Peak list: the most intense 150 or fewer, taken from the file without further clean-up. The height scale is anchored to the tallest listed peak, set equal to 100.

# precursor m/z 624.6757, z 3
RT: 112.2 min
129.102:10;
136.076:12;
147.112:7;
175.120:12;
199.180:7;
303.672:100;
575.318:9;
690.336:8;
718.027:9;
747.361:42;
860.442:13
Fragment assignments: y1 +R (175.120); y5 (575.318); y6 +D (690.336); y7 +G (747.361); y8 +L (860.442)
Best hit: FEGLIEPIILGDATEVR
Certainty: fairly confident
Mods: none; Formula: C85H138N20O27; Precursor mass error: +0.7 ppm; Explained intensity: 37%; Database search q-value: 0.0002; Observed mass: 1871.005 Da; Residues the ladder does not order: F1-I9, A13-V16

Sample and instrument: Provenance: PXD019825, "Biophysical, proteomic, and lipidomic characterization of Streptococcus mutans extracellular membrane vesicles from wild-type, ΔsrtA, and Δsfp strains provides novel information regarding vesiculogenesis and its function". This sample is of Streptococcus mutans serotype C origin. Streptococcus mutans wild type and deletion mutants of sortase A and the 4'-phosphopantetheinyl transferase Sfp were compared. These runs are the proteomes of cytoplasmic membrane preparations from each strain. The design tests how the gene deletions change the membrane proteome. Experimental condition: material: cytoplasmic membrane; medium: Terleckyj defined medium; genotype: wild type. Enzymatic digestion was performed using trypsin. For these measurements the instrument was Q Exactive HF.